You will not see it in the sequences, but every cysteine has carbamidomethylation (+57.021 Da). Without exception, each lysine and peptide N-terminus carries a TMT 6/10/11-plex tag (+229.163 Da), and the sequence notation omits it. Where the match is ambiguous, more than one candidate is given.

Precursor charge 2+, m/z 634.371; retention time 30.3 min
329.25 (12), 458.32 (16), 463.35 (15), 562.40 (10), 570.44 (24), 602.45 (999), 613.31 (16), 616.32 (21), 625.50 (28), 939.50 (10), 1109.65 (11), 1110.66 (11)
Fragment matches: 329.25 (b1); 458.32 (b2); 463.35 (y2); 562.40 (y3); 625.50 (precursor-18^2)
Leading candidate: VEM[Oxidation]TVSK (90%)
Modified residues: oxidation on M3 | Molecular formula: C49[13C]8H100N10[15N]2O17S | Share of listed intensity explained: 7% | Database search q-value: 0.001 | Taxon: Homo sapiens | Order not fixed by the main ion series: M3-T4, S6-K7

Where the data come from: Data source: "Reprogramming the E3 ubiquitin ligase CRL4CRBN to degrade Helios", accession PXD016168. The sample is from Homo sapiens. Conditions of this sample: run type: fraction series; strain: Jurkat; material: cells; health: T-cell acute lymphoblastic leukemia cell line; time: 4 hours; tmt channels: vehicle (DMSO) x3, ALV1 1 µM, ALV2 1 µM; fraction: 15. Protease for the digest: trypsin. The spectra come from Orbitrap Fusion Lumos, and fragmentation was by CID. Fragments were measured at unit resolution, so match them within 0.5 m/z.